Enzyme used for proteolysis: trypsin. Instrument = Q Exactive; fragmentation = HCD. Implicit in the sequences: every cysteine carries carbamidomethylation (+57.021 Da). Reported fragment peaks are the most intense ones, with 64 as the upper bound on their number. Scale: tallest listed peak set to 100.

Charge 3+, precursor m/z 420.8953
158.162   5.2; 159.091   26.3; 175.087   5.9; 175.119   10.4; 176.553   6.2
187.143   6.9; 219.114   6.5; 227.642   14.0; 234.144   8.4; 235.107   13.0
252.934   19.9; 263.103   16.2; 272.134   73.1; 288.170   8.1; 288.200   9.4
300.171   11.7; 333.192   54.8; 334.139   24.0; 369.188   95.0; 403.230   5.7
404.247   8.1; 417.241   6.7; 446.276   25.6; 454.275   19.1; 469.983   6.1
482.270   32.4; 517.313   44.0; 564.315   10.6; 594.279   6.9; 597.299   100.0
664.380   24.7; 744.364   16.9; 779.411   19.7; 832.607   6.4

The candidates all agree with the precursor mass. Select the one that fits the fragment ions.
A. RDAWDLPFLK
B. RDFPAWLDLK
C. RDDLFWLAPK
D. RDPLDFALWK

D, RDPLDFALWK. Matched b and y ions by option: 1 for A, 1 for B, 1 for C and 10 for D.

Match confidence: 0.99
Peak annotations: 333.192 [y2], 446.276 [y3], 517.313 [y4], 664.380 [y5], 779.411 [y6], 272.134 [b2], 369.188 [b3], 482.270 [b4], 597.299 [b5], 744.364 [b6], 454.275 [a4], 219.114 [int FA], 235.107 [int DF-CO], 263.103 [int DF], 300.171 [int LW], 334.139 [int DFA], 159.091 [Imm-W]